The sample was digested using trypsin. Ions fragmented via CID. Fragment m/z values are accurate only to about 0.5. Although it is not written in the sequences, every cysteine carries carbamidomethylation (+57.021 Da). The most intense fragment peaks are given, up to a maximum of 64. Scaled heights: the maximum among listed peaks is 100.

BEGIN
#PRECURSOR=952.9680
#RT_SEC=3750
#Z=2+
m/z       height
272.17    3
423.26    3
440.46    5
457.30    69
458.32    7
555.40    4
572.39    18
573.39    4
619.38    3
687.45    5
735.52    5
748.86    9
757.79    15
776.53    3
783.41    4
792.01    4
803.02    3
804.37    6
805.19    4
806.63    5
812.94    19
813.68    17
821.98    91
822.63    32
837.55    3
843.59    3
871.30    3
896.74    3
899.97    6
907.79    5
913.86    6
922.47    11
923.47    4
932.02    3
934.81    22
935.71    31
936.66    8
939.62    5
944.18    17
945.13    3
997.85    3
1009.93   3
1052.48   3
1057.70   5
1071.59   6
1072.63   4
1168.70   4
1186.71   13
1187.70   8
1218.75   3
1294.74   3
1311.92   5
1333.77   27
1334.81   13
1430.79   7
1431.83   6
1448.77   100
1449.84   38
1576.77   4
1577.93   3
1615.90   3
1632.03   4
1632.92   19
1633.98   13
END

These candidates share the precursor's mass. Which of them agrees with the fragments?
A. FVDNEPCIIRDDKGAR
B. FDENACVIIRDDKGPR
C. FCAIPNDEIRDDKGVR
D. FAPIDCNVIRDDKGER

B, i.e. FDENACVIIRDDKGPR. Compare the matched b and y ions: 0 for A, 13 for B, 1 for C and 2 for D.

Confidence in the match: secure, 99%
Labelled peaks:
- 1448.77: b12
- 821.98: y14++
- 457.30: y4
- 1449.84: b12 isotope
- 1333.77: b11
- 812.94: y14-H2O++
- 572.39: y5
- 944.18: precursor-H2O++
- 757.79: y13++
- 1334.81: b11 isotope
- 458.32: y4 isotope
- 1430.79: b12-H2O
- 687.45: y6
- 939.62: y8-NH3
- 1576.77: b13
- 555.40: y5-NH3
- 573.39: y5 isotope
- 1168.70: y10
- 1615.90: b14-H2O
- 1577.93: b13 isotope
- 843.59: y7
- 1218.75: b10
- 272.17: y2